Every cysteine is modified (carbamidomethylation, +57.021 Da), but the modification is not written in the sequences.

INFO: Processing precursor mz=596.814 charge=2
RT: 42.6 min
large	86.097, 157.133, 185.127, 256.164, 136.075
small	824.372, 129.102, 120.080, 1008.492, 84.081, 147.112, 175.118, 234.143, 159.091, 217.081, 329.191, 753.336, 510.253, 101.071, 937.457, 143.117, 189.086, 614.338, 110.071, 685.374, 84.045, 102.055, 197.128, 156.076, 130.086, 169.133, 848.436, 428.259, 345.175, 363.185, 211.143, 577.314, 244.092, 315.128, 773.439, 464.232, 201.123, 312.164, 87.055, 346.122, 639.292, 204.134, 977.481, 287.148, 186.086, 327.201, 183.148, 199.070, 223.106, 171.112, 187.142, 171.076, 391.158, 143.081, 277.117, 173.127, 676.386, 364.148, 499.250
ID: AIALANEFESK 99%
Mods: none
Theoretical neutral mass: 1191.6136 Da
Precursor neutral mass: 1191.613 Da
Fragment ions: imm(L/I) at 86.097; a2 at 157.133; b2 at 185.127; b3 at 256.164; y7 at 824.372; y1-H2O at 129.102; imm(F) at 120.080; y9 at 1008.492; imm(K-NH3) at 84.081; y1 at 147.112; y2 at 234.143; ES internal at 217.081; y6 at 753.336; y4 at 510.253; y8 at 937.457; ES-CO internal at 189.086; imm(E-H2O) at 84.045; imm(E) at 102.055; y1-NH3 at 130.086; y3-H2O at 345.175; y3 at 363.185; NE internal at 244.092; ANE internal at 315.128; imm(N) at 87.055; y5 at 639.292; AN internal at 186.086; ES-H2O internal at 199.070; NEF internal at 391.158; EF internal at 277.117; FES internal at 364.148

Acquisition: The specimen is from Phaeodactylum tricornutum. Sample conditions: material: cells. Proteolysis: trypsin. Spectra were acquired on Q Exactive Plus.